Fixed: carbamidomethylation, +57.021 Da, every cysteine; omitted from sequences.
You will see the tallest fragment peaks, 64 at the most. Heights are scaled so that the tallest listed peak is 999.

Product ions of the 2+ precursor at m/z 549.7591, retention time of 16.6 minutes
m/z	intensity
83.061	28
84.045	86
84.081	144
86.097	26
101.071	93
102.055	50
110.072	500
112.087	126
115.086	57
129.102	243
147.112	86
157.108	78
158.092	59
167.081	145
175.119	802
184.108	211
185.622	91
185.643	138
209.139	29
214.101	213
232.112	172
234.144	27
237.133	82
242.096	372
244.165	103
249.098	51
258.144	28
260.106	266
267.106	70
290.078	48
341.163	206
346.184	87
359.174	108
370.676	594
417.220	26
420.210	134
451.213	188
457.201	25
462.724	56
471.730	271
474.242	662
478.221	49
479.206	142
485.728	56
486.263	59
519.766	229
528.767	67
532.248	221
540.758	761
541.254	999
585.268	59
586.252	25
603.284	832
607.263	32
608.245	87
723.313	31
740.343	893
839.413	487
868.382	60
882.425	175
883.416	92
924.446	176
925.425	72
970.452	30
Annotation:
84.045	Imm-E-H2O
101.071	a1
102.055	Imm-E
110.072	Imm-H
112.087	Imm-R-NH3
157.108	y1-H2O
158.092	y1-NH3
175.119	y1
209.139	internal-VH-CO
232.112	a2
237.133	internal-VH
242.096	b2-H2O
249.098	internal-HE-H2O
260.106	b2
267.106	internal-HE
341.163	b3-H2O
359.174	b3
370.676	y6++
417.220	y3
420.210	y7++
474.242	y4
478.221	b4-H2O
479.206	b4-NH3
485.728	y8++
540.758	p-H2O++
585.268	y5-H2O
603.284	y5
607.263	b5-H2O
608.245	b5-NH3
723.313	y6-NH3
740.343	y6
839.413	y7
970.452	y8
Candidate: QMVHEGNQR
Confidence in the match: 99%
PTMs: none
Molecular formula: C43H71N17O15S
Precursor mass error: +0.0 ppm
Share of listed intensity explained: 65%
Cleavages seen: 7 of 8

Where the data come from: The sample was obtained from Homo sapiens. The sample: material: high-grade serous ovarian tumour tissue; clinical group: high-grade serous ovarian cancer. The digestion used trypsin. For these spectra the fragmentation method was HCD.